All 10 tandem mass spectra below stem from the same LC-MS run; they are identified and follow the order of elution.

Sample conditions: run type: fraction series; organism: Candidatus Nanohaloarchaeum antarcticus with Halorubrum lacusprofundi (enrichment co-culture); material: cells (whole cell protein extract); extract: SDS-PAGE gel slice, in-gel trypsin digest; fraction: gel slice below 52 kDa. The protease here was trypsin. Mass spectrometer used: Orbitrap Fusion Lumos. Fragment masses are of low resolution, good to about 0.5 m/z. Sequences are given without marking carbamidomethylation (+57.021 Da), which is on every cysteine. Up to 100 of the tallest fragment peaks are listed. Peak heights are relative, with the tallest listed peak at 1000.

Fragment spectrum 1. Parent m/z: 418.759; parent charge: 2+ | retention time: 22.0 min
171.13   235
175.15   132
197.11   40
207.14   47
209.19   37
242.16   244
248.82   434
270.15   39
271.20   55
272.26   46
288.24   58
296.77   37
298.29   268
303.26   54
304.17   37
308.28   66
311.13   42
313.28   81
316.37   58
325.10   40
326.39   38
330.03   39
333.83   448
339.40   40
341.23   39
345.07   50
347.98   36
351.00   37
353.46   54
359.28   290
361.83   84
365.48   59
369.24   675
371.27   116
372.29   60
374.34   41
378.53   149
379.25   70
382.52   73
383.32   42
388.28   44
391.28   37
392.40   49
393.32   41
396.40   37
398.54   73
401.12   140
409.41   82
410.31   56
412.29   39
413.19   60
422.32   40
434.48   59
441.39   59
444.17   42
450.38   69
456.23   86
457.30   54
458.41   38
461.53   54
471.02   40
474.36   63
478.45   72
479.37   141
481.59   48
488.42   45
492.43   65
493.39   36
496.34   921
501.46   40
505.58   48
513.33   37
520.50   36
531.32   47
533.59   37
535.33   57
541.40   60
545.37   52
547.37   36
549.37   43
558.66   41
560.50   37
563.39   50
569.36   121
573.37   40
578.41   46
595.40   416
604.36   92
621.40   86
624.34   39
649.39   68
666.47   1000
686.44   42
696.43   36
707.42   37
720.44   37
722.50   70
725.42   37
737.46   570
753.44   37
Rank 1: VAAVHAIR
Confidence in the match: very high
Matched intensity: 58%
Order taken from the database: none
Labelled peaks: 171.13 (b2), 175.15 (y1), 242.16 (b3), 248.82 (y4++), 288.24 (y2), 298.29 (y5++), 313.28 (a4), 333.83 (y6++), 359.28 (y3), 369.24 (y7++), 479.37 (y4-NH3), 496.34 (y4), 531.32 (b6-H2O), 549.37 (b6), 578.41 (y5-NH3), 595.40 (y5), 666.47 (y6), 737.46 (y7)

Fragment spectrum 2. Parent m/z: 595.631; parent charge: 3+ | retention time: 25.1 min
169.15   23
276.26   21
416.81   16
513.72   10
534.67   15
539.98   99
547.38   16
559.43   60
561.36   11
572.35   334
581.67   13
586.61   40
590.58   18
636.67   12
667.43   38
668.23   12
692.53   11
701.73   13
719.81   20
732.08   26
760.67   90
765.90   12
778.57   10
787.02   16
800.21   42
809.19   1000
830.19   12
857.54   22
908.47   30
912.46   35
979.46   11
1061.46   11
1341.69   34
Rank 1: APPGETDTGRLEVGETR
Confidence in the match: very high
Matched intensity: 82%
Order taken from the database: T6-D7, T8-E15, T16-R17
Labelled peaks: 169.15 (b2), 276.26 (y2), 539.98 (y15+++ or b11-NH3++), 559.43 (y10++), 572.35 (y16+++), 667.43 (y12++), 732.08 (y13++), 760.67 (y14++), 800.21 (y15-H2O++), 809.19 (y15++), 857.54 (y16++)

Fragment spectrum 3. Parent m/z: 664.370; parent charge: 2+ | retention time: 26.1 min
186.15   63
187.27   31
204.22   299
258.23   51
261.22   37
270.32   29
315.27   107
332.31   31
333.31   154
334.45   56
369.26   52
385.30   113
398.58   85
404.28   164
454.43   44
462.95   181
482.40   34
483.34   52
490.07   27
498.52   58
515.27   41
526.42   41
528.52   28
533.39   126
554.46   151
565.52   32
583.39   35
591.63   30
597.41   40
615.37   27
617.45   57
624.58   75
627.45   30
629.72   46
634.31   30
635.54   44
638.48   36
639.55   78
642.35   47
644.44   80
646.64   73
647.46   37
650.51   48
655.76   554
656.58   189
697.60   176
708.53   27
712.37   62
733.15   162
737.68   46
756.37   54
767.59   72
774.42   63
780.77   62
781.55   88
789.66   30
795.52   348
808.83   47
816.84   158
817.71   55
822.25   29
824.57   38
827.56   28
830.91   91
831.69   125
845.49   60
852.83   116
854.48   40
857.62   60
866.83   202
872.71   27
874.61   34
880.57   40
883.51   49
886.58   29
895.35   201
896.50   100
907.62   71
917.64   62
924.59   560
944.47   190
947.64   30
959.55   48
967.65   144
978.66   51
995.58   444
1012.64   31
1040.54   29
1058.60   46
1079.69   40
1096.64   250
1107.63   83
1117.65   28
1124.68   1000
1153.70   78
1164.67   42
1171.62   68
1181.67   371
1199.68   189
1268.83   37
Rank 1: RIVNALQEAEGK
Confidence in the match: very high
Matched intensity: 59%
Order taken from the database: L6-Q7
Labelled peaks: 186.15 (y2-H2O), 204.22 (y2), 270.32 (b2), 315.27 (y3-H2O), 333.31 (y3), 369.26 (b3), 398.58 (b7++), 404.28 (y4), 462.95 (b8++), 483.34 (b4), 515.27 (y5-H2O), 526.42 (a5), 533.39 (y5), 554.46 (b5), 644.44 (y6-NH3), 650.51 (b6-NH3), 655.76 (parent-H2O++), 756.37 (y7-H2O), 767.59 (a7), 774.42 (y7), 795.52 (b7), 827.56 (y8-H2O), 845.49 (y8), 907.62 (b8-NH3), 924.59 (b8), 959.55 (y9), 967.65 (a9), 978.66 (b9-NH3), 995.58 (b9), 1040.54 (y10-H2O), 1058.60 (y10), 1096.64 (a10), 1107.63 (b10-NH3), 1124.68 (b10), 1164.67 (b11-NH3), 1171.62 (y11), 1181.67 (b11)

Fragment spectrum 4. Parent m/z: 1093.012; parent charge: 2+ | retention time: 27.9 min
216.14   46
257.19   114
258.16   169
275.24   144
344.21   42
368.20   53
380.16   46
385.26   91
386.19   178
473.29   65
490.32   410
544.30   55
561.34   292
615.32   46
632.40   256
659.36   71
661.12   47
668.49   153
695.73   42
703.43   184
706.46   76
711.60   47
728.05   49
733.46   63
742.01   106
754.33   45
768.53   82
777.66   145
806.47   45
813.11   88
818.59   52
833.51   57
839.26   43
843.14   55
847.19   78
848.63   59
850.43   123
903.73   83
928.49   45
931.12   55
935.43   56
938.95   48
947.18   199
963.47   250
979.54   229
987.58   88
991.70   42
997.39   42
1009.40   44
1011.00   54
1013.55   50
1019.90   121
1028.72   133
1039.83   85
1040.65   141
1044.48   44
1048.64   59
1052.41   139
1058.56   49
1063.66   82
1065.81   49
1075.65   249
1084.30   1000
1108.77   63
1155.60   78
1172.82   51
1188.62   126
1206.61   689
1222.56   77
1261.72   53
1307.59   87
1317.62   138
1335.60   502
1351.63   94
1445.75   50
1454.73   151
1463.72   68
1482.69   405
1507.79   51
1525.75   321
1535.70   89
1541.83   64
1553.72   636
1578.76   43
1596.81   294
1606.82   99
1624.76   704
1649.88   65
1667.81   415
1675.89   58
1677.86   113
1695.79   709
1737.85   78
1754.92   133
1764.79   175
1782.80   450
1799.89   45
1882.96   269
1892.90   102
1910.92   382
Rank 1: EYSIGRQEQDEFAAASQQK
Confidence in the match: very high
Matched intensity: 78%
Order taken from the database: Q9-D10, Q18-K19
Labelled peaks: 257.19 (y2-H2O), 258.16 (y2-NH3), 275.24 (y2), 380.16 (b3), 385.26 (y3-H2O), 386.19 (y3-NH3), 473.29 (y4-NH3), 490.32 (y4), 544.30 (y5-NH3), 561.34 (y5), 615.32 (y6-NH3), 632.40 (y6), 668.49 (b11++), 703.43 (y7), 706.46 (b6), 742.01 (b12++), 777.66 (b13++), 806.47 (a7), 813.11 (b14++), 818.59 (y14++), 833.51 (y8-NH3), 847.19 (y15++), 850.43 (y8), 903.73 (y16++), 935.43 (a8), 947.18 (y17++), 963.47 (b8), 979.54 (y9), 1028.72 (y18++), 1084.30 (parent-H2O++), 1188.62 (b10-H2O), 1206.61 (b10), 1222.56 (y11), 1307.59 (a11), 1317.62 (b11-H2O), 1335.60 (b11), 1351.63 (y12), 1454.73 (a12), 1482.69 (b12), 1525.75 (a13), 1535.70 (b13-H2O), 1553.72 (b13), 1596.81 (a14), 1606.82 (b14-H2O), 1624.76 (b14), 1667.81 (a15), 1675.89 (y15-NH3), 1677.86 (b15-H2O), 1695.79 (b15), 1764.79 (b16-H2O), 1782.80 (b16), 1892.90 (y17), 1910.92 (b17)

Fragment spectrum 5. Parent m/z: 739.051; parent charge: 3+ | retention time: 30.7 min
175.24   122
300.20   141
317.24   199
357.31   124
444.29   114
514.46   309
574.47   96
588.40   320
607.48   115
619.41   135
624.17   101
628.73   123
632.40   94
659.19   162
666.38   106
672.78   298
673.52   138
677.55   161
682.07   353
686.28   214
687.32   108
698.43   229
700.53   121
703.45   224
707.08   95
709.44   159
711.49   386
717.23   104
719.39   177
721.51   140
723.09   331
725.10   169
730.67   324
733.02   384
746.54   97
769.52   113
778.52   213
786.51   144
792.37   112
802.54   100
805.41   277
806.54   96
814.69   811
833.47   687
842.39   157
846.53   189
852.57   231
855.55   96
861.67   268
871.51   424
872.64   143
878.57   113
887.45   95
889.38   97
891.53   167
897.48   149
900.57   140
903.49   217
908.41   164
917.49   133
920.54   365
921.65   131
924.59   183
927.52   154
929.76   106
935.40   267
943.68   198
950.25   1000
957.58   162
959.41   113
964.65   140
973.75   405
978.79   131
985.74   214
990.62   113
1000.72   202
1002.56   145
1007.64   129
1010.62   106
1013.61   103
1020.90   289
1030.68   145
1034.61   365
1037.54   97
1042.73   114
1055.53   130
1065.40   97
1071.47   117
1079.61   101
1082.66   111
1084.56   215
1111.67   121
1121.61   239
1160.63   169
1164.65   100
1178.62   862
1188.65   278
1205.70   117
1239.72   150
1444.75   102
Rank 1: IRVYQWIGGDRPADVGDAAR
Confidence in the match: very high
Matched intensity: 28%
Order taken from the database: I1-R2, V3-Y4, I7-D10, V15-D17
Labelled peaks: 175.24 (y1), 300.20 (y3-NH3), 317.24 (y3), 514.46 (y10++), 588.40 (y6), 703.45 (y7), 721.51 (b12++), 733.02 (parent-H2O+++), 778.52 (y15++), 814.69 (b14++), 842.39 (y16++), 846.53 (b6), 871.51 (y9), 872.64 (y9 isotope), 950.25 (b17++), 973.75 (y18++), 985.74 (b18++), 1188.65 (b10)

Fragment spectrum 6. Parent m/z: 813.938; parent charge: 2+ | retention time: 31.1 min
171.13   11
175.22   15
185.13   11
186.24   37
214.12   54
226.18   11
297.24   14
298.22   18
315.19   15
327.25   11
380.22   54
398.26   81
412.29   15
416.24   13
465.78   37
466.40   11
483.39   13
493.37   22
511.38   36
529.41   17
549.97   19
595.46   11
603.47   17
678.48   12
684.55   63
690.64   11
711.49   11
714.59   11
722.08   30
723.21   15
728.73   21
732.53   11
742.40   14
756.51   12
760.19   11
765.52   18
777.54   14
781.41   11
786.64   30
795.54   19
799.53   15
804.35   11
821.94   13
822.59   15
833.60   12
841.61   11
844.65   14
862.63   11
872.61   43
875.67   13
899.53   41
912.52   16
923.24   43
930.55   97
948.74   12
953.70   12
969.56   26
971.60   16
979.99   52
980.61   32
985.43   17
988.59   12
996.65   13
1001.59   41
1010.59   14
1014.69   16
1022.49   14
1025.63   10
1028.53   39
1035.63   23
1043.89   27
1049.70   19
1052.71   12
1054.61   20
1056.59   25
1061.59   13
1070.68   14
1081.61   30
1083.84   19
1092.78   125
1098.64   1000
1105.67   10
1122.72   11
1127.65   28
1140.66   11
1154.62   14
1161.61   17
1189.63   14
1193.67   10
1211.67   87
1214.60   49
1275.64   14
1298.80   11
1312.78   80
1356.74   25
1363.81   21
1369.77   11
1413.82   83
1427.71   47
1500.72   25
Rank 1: NVTTLPAPTEVTVER
Confidence in the match: very high
Matched intensity: 48%
Order taken from the database: N1-V2, P8-R15
Labelled peaks: 186.24 (a2), 214.12 (b2), 398.26 (b4-H2O), 465.78 (y8++), 511.38 (b5-H2O), 930.55 (y8), 1001.59 (y9), 1081.61 (y10-NH3), 1098.64 (y10), 1211.67 (y11), 1312.78 (y12), 1413.82 (y13)

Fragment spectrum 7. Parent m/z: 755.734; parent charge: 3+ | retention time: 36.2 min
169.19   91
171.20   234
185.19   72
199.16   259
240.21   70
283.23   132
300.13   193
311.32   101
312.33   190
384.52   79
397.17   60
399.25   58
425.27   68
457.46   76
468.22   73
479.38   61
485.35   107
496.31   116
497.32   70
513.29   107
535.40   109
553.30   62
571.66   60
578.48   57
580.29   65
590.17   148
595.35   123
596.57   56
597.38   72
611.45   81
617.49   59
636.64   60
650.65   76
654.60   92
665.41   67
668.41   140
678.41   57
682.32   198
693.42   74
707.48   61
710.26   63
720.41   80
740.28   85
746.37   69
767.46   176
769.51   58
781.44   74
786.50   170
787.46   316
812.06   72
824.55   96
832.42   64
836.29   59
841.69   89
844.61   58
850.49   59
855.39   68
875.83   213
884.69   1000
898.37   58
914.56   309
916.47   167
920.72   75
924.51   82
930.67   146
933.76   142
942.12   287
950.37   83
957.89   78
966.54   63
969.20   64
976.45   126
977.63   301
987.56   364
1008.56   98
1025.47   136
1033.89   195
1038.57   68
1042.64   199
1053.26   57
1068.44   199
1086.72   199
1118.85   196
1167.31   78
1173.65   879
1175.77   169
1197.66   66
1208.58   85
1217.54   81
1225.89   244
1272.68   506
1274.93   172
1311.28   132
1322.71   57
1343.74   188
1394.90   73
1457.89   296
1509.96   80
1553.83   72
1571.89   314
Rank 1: VVIADPVNNAVSVAEHDQFLK
Confidence in the match: very high
Matched intensity: 47%
Order taken from the database: H16-D17, Q18-K21
Labelled peaks: 171.20 (a2), 199.16 (b2), 312.33 (b3), 535.40 (y4), 590.17 (y16+++ or b12++), 595.35 (b6), 720.41 (y13-H2O++), 740.28 (b15++), 769.51 (y6-H2O), 786.50 (y14++), 787.46 (y6), 884.69 (y16++), 916.47 (y7), 942.12 (y17++), 977.63 (y18++), 987.56 (y8), 1033.89 (y19++), 1086.72 (y9), 1173.65 (y10), 1272.68 (y11), 1343.74 (y12), 1457.89 (y13), 1553.83 (y14-H2O), 1571.89 (y14)

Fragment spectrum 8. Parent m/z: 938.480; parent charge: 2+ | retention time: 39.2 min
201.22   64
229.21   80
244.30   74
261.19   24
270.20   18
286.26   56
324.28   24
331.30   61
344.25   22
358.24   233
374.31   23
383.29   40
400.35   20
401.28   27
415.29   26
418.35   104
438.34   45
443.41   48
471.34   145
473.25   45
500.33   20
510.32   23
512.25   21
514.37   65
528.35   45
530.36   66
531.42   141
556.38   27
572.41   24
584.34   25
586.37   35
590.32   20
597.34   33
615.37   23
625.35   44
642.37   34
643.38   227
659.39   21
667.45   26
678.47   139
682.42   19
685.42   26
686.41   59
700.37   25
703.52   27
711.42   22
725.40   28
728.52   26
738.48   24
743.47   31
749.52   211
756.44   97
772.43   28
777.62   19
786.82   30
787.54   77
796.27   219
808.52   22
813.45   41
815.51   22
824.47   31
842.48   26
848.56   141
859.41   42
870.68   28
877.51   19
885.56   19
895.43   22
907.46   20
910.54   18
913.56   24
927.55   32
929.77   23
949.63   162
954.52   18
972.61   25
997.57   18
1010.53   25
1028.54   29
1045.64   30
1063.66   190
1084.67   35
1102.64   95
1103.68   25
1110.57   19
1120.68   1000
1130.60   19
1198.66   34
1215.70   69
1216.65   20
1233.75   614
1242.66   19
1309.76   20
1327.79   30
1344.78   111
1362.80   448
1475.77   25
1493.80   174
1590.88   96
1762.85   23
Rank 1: IGDPMELGNTVAFLSSPK
Confidence in the match: very high
Matched intensity: 69%
Order taken from the database: I1-D3, P17-K18
Labelled peaks: 244.30 (y2), 286.26 (b3), 331.30 (y3), 383.29 (b4), 400.35 (y4-H2O), 401.28 (y4-NH3), 418.35 (y4), 531.42 (y5), 615.37 (a6), 625.35 (b6-H2O), 643.38 (b6), 678.47 (y6), 728.52 (a7), 738.48 (b7-H2O), 749.52 (y7), 756.44 (b7), 796.27 (y15++), 813.45 (b8), 848.56 (y8), 910.54 (b9-NH3), 927.55 (b9), 949.63 (y9), 1010.53 (b10-H2O), 1028.54 (b10), 1045.64 (y10-H2O), 1063.66 (y10), 1102.64 (y11-H2O), 1110.57 (b11-NH3), 1120.68 (y11), 1198.66 (b12), 1215.70 (y12-H2O), 1233.75 (y12), 1327.79 (b13-H2O), 1344.78 (y13-H2O), 1362.80 (y13), 1475.77 (y14-H2O), 1493.80 (y14), 1590.88 (y15)

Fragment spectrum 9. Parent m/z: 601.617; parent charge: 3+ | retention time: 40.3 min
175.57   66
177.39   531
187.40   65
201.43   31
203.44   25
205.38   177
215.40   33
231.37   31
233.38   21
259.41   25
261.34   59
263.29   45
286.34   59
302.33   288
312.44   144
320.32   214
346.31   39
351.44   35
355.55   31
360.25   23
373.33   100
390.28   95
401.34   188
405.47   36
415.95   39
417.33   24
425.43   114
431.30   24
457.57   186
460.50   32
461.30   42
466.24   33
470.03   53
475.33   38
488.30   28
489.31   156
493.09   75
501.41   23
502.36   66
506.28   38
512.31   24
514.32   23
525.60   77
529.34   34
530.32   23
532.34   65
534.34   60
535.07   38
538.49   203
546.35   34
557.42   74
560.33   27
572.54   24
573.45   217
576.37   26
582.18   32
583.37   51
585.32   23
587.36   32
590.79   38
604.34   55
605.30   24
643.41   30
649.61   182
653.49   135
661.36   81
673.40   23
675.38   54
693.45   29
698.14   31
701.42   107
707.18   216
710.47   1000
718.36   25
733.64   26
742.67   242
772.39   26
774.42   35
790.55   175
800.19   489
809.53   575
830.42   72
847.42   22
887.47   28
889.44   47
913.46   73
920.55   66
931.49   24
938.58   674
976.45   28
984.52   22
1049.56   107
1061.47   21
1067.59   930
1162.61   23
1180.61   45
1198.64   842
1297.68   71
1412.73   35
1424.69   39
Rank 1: GFDADVMEEVGDLIHR
Confidence in the match: very high
Matched intensity: 67%
Order taken from the database: G1-F2, H15-R16
Labelled peaks: 177.39 (a2), 205.38 (b2), 302.33 (b3-H2O), 312.44 (y2), 320.32 (b3), 373.33 (b4-H2O), 425.43 (y3), 470.03 (y8++), 488.30 (b5-H2O), 506.28 (b5), 534.34 (y9++), 538.49 (y4), 587.36 (b6-H2O), 649.61 (y11++), 653.49 (y5), 707.18 (y12++), 710.47 (y6), 718.36 (b7-H2O), 742.67 (y13++), 800.19 (y14++), 809.53 (y7), 938.58 (y8), 1049.56 (y9-H2O), 1067.59 (y9), 1198.64 (y10), 1297.68 (y11), 1412.73 (y12)

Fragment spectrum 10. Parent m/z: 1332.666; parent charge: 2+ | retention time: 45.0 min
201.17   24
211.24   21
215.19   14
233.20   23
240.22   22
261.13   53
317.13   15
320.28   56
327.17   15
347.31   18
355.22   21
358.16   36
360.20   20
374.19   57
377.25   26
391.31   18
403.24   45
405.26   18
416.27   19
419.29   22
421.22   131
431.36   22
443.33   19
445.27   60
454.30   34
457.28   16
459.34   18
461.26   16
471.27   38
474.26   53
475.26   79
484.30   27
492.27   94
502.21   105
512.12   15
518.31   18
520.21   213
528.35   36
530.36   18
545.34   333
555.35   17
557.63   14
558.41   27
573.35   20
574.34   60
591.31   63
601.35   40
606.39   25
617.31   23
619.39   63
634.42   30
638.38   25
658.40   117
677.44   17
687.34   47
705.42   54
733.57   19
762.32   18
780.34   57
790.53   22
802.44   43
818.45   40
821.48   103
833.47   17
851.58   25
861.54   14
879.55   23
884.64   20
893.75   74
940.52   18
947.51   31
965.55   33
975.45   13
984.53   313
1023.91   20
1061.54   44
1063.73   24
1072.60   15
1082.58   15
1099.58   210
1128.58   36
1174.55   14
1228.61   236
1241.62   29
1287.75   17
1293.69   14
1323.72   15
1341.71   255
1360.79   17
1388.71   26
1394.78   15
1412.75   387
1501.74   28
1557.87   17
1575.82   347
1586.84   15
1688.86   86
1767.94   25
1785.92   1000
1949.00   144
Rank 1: VTGFDVPYPLYALEDYYLPTATR
Confidence in the match: very high
Matched intensity: 67%
Order taken from the database: V1-T2, G3-F4, P19-R23
Labelled peaks: 201.17 (b2), 240.22 (b3-H2O), 377.25 (a4), 405.26 (b4), 492.27 (a5), 502.21 (b5-H2O), 520.21 (b5), 528.35 (y5-NH3), 545.34 (y5), 591.31 (a6), 601.35 (b6-H2O), 619.39 (b6), 658.40 (y6), 821.48 (y7), 851.58 (a8), 879.55 (b8), 984.53 (y8), 1061.54 (a10), 1099.58 (y9), 1228.61 (y10), 1341.71 (y11), 1412.75 (y12), 1575.82 (y13), 1688.86 (y14), 1767.94 (y15-H2O), 1785.92 (y15), 1949.00 (y16)